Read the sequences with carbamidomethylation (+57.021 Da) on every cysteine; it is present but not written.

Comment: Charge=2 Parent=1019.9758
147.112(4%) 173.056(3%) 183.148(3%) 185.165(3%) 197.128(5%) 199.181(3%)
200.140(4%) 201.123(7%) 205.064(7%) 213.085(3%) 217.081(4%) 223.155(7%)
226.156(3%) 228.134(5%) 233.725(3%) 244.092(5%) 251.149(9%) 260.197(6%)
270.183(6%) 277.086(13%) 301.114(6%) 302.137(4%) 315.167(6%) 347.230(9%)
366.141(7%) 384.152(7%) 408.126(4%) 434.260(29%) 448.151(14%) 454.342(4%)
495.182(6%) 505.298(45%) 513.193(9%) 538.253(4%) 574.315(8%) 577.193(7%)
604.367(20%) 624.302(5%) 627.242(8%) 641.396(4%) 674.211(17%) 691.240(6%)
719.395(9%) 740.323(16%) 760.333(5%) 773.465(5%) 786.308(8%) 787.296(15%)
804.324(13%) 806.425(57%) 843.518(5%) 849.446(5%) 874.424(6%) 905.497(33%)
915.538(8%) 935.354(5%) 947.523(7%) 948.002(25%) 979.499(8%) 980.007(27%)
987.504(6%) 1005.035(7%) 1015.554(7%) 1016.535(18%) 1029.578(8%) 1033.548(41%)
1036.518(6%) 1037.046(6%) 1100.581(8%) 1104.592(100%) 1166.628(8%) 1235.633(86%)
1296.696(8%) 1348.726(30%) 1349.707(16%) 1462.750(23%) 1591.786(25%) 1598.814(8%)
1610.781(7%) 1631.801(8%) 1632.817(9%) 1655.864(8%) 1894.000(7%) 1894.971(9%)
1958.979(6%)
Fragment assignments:
* 147.112 = y1
* 173.056 = b2
* 200.140 = int. NL-CO
* 201.123 = int. SL
* 205.064 = int. GM[Oxidation]
* 228.134 = int. NL
* 244.092 = b3
* 260.197 = y2
* 277.086 = int. M[Oxidation]E
* 301.114 = b4
* 302.137 = int. VSD
* 315.167 = int. QVS
* 347.230 = y3
* 384.152 = b5-CH4SO
* 434.260 = y4
* 448.151 = b5
* 505.298 = y5
* 513.193 = b6-CH4SO
* 577.193 = b6
* 604.367 = y6
* 627.242 = b7-CH4SO
* 674.211 = b7-NH3
* 691.240 = b7
* 719.395 = y7
* 740.323 = b8-CH4SO
* 786.308 = b8-H2O
* 787.296 = b8-NH3
* 804.324 = b8
* 806.425 = y8
* 905.497 = y9
* 935.354 = b9
* 1015.554 = y10-H2O
* 1016.535 = y10-NH3
* 1033.548 = y10
* 1104.592 = y11
* 1235.633 = y12
* 1348.726 = y13
* 1462.750 = y14
* 1591.786 = y15
Proposed peptide: DGAGM[Oxidation]ENLMAQVSDVASSLK
Confidence in the match: 99%
Alternatives: none in contention
Modified residues: oxidation on M5
Theoretical neutral mass: 2037.9347 Da
Cleavages seen: 18 of 19
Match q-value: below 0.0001
Taxon: Bdellovibrio bacteriovorus
Observed mass: 2037.937 Da

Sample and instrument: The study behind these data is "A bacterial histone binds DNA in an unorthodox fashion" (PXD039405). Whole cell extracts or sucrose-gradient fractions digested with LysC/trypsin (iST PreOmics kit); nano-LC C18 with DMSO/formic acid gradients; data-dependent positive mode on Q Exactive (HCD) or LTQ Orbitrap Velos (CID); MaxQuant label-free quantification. Recorded for this sample: organism: Bdellovibrio bacteriovorus; material: cells; extract: whole cell extract; method: Q Exactive, HCD, 120 min gradient. Digestion of the proteins employed trypsin. Fragmentation by HCD.